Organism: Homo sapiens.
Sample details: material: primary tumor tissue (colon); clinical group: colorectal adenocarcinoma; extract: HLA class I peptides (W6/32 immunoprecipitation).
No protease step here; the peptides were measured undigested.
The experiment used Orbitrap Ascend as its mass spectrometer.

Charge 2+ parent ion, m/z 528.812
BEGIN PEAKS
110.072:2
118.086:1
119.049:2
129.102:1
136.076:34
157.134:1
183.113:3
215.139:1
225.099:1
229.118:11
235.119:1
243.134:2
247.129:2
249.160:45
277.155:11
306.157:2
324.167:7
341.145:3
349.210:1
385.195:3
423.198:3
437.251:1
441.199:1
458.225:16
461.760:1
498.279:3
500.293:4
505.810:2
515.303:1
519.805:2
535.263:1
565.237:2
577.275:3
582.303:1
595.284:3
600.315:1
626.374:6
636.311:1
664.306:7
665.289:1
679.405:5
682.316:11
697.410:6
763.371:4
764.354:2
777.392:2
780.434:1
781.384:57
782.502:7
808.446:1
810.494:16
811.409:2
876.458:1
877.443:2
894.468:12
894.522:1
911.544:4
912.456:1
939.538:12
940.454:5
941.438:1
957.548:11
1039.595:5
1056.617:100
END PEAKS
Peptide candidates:
1. NNRIKALEV, probability 90%
PTMs: none | Molecular formula: C45H81N15O14 | Calculated mass: 1055.6087 Da | Matched intensity: 39% | Bonds covered: 6 of 8 | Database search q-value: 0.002 | Source protein: SUN domain-containing ossification factor (SUCO, Q9UBS9) | Location: 919-927 | Taxon: Homo sapiens | Precursor neutral mass: 1055.609 Da
Marked peaks: 118.086 [y1 +V]; 247.129 [y2 +E]; 385.195 [b3 +NNR]; 498.279 [b4 +I]; 626.374 [b5 +K]; 697.410 [b6 +A]; 349.210 [b6++]; 810.494 [b7 +L]; 939.538 [b8 +E]; 229.118 [y2-H2O]; 679.405 [b6-H2O]; 461.760 [b8-NH3++]; 782.502 [a7]; 911.544 [a8]; 519.805 [parent-H2O++]; 1056.617 [parent]
Probably mixed in: YLVSHPNEV (2+), giving 277.155 [b2]; 458.225 [y4]; 595.284 [y5]; 600.315 [b5]; 682.316 [y6]; 781.384 [y7]; 811.409 [b7]; 894.468 [y8]; 940.454 [b8]